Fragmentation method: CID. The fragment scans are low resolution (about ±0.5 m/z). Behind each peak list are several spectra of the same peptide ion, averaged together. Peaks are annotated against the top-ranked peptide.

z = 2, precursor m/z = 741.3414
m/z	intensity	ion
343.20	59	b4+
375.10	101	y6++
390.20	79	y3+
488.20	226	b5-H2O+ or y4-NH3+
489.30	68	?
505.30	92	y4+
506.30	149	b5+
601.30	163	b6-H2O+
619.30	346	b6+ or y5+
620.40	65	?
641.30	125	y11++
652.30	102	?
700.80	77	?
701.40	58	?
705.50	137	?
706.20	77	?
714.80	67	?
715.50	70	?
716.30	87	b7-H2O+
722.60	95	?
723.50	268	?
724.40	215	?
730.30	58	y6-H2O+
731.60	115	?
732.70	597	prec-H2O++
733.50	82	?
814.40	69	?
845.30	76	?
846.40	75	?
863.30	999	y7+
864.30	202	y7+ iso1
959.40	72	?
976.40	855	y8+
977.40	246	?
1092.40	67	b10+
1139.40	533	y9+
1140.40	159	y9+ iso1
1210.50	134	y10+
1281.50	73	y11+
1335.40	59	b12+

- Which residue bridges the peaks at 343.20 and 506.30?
  Taking the difference yields 163.10, in agreement with tyrosine (Y), residue mass 163.06.

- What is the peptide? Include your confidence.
  LSAAYLDENDNEK, confident

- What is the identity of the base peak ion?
  The peak at m/z 863.30 is assigned to y7+, which represents the last 7 residues (DENDNEK), charge 1+.

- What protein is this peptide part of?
  Probable mitochondrial import receptor subunit tom70 (tom70, O14217), residues 387 to 399.

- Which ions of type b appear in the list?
  b4, b5, b10 and b12.